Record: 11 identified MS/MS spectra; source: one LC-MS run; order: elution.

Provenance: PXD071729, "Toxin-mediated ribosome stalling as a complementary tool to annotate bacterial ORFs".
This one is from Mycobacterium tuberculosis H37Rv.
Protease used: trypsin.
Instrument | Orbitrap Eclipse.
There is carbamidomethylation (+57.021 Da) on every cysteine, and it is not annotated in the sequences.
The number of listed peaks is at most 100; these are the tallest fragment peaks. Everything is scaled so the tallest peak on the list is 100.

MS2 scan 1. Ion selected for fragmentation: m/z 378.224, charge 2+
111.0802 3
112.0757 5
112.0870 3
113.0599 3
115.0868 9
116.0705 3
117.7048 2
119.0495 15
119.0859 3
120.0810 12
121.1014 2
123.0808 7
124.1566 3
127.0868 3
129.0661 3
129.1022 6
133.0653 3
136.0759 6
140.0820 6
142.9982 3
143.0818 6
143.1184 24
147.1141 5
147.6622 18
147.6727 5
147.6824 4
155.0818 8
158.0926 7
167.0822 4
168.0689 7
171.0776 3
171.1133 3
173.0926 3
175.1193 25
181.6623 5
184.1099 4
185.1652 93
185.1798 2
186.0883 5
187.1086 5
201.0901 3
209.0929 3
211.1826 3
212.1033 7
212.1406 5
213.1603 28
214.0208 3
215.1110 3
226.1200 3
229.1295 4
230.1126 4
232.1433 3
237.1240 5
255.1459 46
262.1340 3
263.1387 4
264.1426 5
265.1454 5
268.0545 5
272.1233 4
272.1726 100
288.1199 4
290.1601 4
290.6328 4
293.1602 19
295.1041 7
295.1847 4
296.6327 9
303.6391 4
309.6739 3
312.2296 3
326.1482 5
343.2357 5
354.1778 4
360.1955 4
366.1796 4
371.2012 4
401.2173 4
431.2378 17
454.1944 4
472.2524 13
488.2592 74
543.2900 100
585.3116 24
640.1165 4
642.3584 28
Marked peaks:
y1 +R	175.1193
y2 +P	272.1726
y3 +E	401.2173
y4 +A	472.2524
y5 +A	543.2900
y6 +V	642.3584
b2 +IV	213.1603
y1-NH3	158.0926
y2-NH3	255.1459
a2	185.1652
int AA-CO	115.0868
int AA	143.0818
int VA-CO	143.1184
int VA	171.1133
int AAE	272.1233
immonium R-NH3	112.0870
Sequence: IVAAEPR
P(correct): 99%
Runners-up: n/a
Formula: C33H58N10O10; Precursor neutral mass: 754.433 Da; Order not fixed by the main ion series: none

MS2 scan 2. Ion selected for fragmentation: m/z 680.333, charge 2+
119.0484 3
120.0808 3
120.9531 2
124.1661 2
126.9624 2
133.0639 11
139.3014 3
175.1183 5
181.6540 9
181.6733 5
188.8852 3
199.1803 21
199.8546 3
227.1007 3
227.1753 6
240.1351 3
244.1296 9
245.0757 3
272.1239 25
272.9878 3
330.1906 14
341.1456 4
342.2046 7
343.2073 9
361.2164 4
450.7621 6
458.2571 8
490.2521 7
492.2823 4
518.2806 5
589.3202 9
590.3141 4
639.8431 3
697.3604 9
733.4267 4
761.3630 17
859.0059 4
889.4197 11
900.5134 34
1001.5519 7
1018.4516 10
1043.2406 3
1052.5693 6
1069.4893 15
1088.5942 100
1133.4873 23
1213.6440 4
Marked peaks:
y1 +R	175.1183
y3 +PA	343.2073
y4 +M[Oxidation]	490.2521
y5 +V	589.3202
y7 +GD	761.3630
y8 +Q	889.4197
y9 +E	1018.4516
y10 +D	1133.4873
b2 +II	227.1753
b3 +D	342.2046
y7-CH4SO	697.3604
y10-CH4SO	1069.4893
a2	199.1803
int GDV	272.1239
Sequence: IIDEQGDVM[Oxidation]PAR
P(correct): 99%
Runners-up: n/a
Formula: C56H94N16O21S; Precursor neutral mass: 1358.651 Da; Order not fixed by the main ion series: G6-D7, P10-A11

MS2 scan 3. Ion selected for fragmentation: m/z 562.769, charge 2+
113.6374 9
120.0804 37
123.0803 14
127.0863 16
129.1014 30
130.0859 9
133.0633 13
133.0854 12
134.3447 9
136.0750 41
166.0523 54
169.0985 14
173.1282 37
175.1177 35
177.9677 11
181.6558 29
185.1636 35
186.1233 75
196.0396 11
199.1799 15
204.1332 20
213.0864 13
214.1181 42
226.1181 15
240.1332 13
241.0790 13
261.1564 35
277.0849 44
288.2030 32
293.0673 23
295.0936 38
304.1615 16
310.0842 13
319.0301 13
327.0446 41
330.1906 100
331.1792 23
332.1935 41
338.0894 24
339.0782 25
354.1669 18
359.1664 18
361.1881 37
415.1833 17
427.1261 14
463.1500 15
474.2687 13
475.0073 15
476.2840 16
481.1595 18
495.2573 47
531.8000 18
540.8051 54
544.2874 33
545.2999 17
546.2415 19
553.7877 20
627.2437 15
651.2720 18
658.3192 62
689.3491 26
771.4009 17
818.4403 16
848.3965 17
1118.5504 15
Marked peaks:
y1 +M[Oxidation]	166.0523
y2 +E	295.0936
y4 +GE	481.1595
y6 +AV	651.2720
b2 +NV	214.1181
b3 +F	361.1881
b4 +I	474.2687
b5 +A	545.2999
y2-H2O	277.0849
y4-H2O	463.1500
a2	186.1233
int FIA	332.1935
int VGEE	415.1833
immonium F	120.0804
Sequence: NVFIAVGEEM[Oxidation]
P(correct): 99%
Runners-up: n/a
Formula: C49H77N11O17S; Precursor neutral mass: 1123.523 Da; Order not fixed by the main ion series: N1-V2, G7-E8

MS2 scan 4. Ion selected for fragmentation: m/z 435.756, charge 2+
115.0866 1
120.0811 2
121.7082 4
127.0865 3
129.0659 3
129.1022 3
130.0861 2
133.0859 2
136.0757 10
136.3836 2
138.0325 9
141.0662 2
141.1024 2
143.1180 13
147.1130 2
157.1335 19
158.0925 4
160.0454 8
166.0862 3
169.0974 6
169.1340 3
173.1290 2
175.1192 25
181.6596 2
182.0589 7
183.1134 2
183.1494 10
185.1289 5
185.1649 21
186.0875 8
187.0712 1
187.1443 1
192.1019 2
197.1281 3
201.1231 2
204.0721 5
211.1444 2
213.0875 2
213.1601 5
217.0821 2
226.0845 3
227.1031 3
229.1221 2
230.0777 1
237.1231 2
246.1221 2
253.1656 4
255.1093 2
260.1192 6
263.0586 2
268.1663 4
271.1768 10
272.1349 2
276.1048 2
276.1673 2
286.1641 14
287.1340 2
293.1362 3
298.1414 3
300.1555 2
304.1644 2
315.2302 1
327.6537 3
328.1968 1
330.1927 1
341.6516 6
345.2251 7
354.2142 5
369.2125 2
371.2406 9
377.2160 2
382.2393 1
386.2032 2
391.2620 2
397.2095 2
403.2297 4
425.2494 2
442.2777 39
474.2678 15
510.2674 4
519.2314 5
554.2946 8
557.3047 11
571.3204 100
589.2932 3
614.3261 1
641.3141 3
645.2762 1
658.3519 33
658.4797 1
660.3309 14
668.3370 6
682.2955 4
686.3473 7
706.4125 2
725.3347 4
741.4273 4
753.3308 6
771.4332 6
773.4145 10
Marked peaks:
y1 +R	175.1192
y3 +PV	371.2406
y4 +A	442.2777
y5 +D	557.3047
y6 +T	658.3519
y7 +L	771.4332
b2 +VL	213.1601
y1-NH3	158.0925
y3-NH3	354.2142
y4-NH3	425.2494
y7-H2O(2+)	377.2160
a2	185.1649
int APV	268.1663
Sequence: VLTDAPVR
P(correct): 99%
Runners-up: n/a
Formula: C38H67N11O12; Precursor neutral mass: 869.497 Da; Order not fixed by the main ion series: P6-V7
Likely co-fragmented peptide: GAGIPAVER (2+, m/z 435.25): b2 129.0659, b3 186.0875, y2 304.1644, y3 403.2297, y4 474.2678, y5 571.3204, y7 741.4273

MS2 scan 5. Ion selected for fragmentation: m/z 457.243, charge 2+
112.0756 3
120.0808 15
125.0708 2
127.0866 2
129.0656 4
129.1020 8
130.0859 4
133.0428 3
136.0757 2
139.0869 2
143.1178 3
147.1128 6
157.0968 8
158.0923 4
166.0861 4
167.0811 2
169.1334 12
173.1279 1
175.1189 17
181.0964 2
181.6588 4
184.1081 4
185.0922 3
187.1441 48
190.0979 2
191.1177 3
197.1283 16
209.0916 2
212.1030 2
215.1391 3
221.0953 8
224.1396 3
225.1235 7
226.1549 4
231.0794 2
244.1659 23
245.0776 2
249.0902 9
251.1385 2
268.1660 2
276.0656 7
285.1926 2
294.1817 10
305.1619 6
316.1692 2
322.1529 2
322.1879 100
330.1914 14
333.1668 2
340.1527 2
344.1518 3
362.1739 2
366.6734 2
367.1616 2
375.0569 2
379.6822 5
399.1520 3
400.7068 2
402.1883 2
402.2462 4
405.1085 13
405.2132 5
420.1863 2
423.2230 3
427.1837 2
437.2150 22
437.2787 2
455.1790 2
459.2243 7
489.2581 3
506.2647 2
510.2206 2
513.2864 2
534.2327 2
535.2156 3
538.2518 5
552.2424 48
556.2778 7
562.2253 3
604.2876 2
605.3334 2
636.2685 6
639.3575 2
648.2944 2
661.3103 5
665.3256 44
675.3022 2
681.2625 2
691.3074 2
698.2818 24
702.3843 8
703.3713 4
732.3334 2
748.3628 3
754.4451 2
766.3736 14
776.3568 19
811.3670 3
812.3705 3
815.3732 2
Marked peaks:
y1 +K	147.1128
y2 +P	244.1659
y4 +FD	506.2647
y5 +V	605.3334
y6 +P	702.3843
b2 +NP	212.1030
y1-H2O	129.1020
y1-NH3	130.0859
y2-H2O	226.1549
a2	184.1081
immonium F	120.0808
Sequence: NPPVFDPK
P(correct): 90%
Runners-up: n/a
Formula: C43H64N10O12; Precursor neutral mass: 912.471 Da; Order not fixed by the main ion series: N1-P2, F5-D6

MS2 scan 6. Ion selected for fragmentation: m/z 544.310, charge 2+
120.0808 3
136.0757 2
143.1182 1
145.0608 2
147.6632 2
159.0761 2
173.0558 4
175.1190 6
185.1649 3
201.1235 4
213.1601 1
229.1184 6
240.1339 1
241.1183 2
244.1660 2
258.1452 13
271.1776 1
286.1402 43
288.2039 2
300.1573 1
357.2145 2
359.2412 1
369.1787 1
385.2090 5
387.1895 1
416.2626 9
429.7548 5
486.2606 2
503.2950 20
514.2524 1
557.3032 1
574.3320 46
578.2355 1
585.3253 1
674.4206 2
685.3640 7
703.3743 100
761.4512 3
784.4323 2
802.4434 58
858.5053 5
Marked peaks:
y1 +R	175.1190
y2 +L	288.2039
y6	674.4206
y7 +S	761.4512
y8 +P	858.5053
y8(2+)	429.7548
b2 +TG	159.0761
y2-NH3	271.1776
Sequence: TGAPSTATILR
P(correct): 90%
Runners-up: n/a
Formula: C46H82N14O16; Precursor neutral mass: 1086.605 Da; Order not fixed by the main ion series: T1-G2, T6-I9
Likely co-fragmented peptide: DGLVEASGALR (2+, m/z 544.29): b2 173.0558, b3 286.1402, y3 359.2412, b4 385.2090, y4 416.2626, y5 503.2950, b5 514.2524, y6 574.3320, y7 703.3743, y8 802.4434

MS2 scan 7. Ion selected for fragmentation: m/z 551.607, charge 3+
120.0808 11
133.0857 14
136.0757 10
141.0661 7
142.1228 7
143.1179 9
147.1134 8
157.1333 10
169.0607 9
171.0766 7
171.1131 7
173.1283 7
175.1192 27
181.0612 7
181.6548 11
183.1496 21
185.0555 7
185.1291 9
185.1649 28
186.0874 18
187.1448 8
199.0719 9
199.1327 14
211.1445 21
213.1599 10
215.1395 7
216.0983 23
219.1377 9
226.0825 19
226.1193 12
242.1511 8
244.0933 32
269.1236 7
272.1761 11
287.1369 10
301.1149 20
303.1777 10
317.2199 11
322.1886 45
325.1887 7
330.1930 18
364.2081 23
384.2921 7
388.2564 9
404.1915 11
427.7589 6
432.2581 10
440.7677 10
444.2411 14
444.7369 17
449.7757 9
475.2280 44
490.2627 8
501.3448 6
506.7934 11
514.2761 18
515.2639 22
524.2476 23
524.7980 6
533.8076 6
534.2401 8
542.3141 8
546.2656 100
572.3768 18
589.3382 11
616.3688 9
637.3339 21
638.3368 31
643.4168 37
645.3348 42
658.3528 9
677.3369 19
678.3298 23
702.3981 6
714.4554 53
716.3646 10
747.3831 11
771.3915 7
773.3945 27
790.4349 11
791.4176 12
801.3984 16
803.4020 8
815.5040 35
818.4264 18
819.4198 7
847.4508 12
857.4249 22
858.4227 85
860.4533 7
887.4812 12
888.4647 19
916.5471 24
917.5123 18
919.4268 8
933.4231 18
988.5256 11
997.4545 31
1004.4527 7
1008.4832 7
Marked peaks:
y1 +R	175.1192
y3 +ND	404.1915
y4 +A	475.2280
y5 +A	546.2656
y6 +V	645.3348
y7 +A	716.3646
y8 +G	773.3945
y9 +C	933.4231
y10 +A	1004.4527
b2 +VL	213.1599
b10	1008.4832
b9-H2O	919.4268
a2	185.1649
int AVA	242.1511
int AND	301.1149
immonium F	120.0808
Sequence: VLTSFTACGAVAANDR
P(correct): 99%
Runners-up: n/a
Formula: C69H113N21O24S; Precursor neutral mass: 1651.799 Da; Order not fixed by the main ion series: V1-L2, T3-T6, N14-D15
Likely co-fragmented peptide: LTPLYPNQR (2+, m/z 551.31): b2 215.1395, y2 303.1777, y4 514.2761, y5 677.3369, y7 887.4812, y8 988.5256

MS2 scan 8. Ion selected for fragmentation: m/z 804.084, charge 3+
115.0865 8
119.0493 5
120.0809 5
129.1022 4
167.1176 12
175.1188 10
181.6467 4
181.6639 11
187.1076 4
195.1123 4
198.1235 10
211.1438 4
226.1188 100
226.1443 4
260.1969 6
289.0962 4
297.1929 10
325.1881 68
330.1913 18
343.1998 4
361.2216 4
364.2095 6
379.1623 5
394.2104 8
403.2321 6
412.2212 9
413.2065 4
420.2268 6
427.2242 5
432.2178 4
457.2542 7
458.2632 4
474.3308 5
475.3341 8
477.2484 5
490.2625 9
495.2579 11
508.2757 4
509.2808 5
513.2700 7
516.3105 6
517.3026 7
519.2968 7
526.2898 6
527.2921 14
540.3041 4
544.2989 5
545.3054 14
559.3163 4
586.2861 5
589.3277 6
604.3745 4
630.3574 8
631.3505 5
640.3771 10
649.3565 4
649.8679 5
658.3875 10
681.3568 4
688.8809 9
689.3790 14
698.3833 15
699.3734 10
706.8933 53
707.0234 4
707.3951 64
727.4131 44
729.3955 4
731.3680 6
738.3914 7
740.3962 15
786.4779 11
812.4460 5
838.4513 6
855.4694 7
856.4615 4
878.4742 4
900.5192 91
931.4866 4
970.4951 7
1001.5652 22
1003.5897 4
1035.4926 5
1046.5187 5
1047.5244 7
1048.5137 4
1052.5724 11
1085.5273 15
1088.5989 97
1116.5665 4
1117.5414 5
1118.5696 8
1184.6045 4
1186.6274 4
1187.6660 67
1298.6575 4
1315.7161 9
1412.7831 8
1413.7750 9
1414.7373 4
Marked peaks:
y1 +R	175.1188
y3 +VE	403.2321
y4 +I	516.3105
y6 +GG	630.3574
y7 +P	727.4131
y7(2+)	364.2095
y8 +Q	855.4694
y9 +D	970.4951
y10 +D	1085.5273
y11 +V	1184.6045
b4	343.1998
b7 +GGE	586.2861
b8 +L	699.3734
b9 +L	812.4460
y8-NH3	838.4513
b4-H2O	325.1881
b8-H2O	681.3568
a2	115.0865
Sequence: AALSGGELLGQQTVDDQPGGIVER
P(correct): 90%
Runners-up: n/a
Formula: C101H168N30O38; Precursor neutral mass: 2409.230 Da; Order not fixed by the main ion series: A1-S4, G5-E7, G10-T13, V22-E23

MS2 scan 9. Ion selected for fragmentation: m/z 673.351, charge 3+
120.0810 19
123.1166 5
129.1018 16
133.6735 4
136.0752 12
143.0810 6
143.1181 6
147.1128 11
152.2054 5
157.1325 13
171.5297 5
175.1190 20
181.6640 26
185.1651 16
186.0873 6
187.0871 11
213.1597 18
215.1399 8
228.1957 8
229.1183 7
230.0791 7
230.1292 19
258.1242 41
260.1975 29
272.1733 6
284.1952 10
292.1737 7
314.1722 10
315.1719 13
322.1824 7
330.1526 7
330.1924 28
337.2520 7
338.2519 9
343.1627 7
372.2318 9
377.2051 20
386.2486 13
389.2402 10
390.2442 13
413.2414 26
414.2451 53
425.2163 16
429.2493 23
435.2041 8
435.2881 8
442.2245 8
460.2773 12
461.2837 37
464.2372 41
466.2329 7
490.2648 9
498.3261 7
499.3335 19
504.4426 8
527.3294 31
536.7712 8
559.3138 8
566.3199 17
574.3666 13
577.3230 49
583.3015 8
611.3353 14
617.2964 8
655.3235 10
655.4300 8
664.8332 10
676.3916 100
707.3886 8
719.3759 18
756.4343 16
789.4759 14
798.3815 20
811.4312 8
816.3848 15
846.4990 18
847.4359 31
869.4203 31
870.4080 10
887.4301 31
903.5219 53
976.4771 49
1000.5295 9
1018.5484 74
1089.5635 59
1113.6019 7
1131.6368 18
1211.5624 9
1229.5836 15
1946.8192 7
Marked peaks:
y1 +K	147.1128
y3 +TE	377.2051
y4 +S	464.2372
y5 +L	577.3230
y6 +V	676.3916
y7 +I	789.4759
y8 +G	846.4990
y9 +G	903.5219
y10 +D	1018.5484
y11 +L	1131.6368
y11(2+)	566.3199
b3 +GAG	186.0873
b11	816.3848
b12 +A	887.4301
b16	1229.5836
y1-H2O	129.1018
y5-H2O	559.3138
y10-H2O	1000.5295
y15-H2O(2+)	707.3886
b6-H2O	425.2163
b11-H2O	798.3815
b12-H2O	869.4203
b16-H2O	1211.5624
int DGG	230.0791
int LDGG	343.1627
Sequence: GAGSGLSGGATALDGGIVLSTEK
P(correct): 99%
Runners-up: n/a
Formula: C84H144N24O33; Precursor neutral mass: 2017.031 Da; Order not fixed by the main ion series: G1-G3, S4-T11, T21-E22

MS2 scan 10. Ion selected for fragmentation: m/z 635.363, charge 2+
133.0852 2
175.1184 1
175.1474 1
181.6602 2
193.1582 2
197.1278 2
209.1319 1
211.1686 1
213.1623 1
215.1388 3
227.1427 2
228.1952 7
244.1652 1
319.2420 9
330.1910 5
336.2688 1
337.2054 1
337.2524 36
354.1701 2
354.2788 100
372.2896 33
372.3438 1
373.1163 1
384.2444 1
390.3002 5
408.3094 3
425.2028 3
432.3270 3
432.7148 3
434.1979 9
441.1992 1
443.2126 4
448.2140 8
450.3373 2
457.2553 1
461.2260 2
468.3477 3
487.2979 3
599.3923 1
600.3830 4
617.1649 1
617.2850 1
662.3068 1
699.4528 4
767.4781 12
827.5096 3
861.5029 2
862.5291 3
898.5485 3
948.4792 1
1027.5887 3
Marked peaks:
y1 +R	175.1184
y4 +ALQ	487.2979
y5 +I	600.3830
y6 +V	699.4528
y7 +Q	827.5096
y8 +A	898.5485
y9 +E	1027.5887
b4	443.2126
b3-H2O	354.1701
b4-H2O	425.2028
a2	215.1388
Sequence: ELEAQVIALQR
P(correct): 90%
Runners-up: n/a
Formula: C55H96N16O18; Precursor neutral mass: 1268.711 Da; Order not fixed by the main ion series: E1-L2, A8-Q10

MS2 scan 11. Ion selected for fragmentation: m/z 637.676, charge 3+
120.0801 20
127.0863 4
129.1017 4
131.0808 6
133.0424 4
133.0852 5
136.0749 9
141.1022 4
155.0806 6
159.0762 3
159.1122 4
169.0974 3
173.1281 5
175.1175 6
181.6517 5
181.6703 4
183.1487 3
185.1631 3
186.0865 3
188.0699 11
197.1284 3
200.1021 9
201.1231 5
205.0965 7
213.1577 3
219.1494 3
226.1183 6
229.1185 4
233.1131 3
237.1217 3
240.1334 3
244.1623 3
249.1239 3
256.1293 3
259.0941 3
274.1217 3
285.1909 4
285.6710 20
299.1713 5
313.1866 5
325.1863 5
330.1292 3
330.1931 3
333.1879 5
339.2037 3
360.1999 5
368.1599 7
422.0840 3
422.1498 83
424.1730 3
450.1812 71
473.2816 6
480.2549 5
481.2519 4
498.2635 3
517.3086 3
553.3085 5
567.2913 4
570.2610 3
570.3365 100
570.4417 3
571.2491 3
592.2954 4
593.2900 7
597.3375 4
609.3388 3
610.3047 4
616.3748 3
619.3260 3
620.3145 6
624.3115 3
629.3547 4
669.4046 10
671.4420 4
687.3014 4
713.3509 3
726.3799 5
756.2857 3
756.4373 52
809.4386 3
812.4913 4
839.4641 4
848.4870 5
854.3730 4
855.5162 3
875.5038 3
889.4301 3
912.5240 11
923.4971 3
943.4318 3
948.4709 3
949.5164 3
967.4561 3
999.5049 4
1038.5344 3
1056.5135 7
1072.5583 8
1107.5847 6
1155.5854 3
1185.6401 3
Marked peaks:
y1 +R	175.1175
y3 +NA	360.1999
y4 +L	473.2816
y5 +P	570.3365
y5(2+)	285.6710
y6 +V	669.4046
y7 +S	756.4373
y8 +V	855.5162
y9 +G	912.5240
y10 +C	1072.5583
y11 +L	1185.6401
b3 +GAA	200.1021
b4 +L	313.1866
b6 +GQ	498.2635
b7 +V	597.3375
b8 +E	726.3799
b9 +L	839.4641
b10 +C	999.5049
b11 +G	1056.5135
b12 +V	1155.5854
y5-NH3	553.3085
b6-H2O	480.2549
a4	285.1909
int LGQ	299.1713
int PLN	325.1863
immonium C(cam)	133.0424
Sequence: GAALGQVELCGVSVPLNAR
P(correct): 99%
Runners-up: n/a
Formula: C81H139N25O26S; Precursor neutral mass: 1910.006 Da; Order not fixed by the main ion series: G1-A3, G5-Q6, N17-A18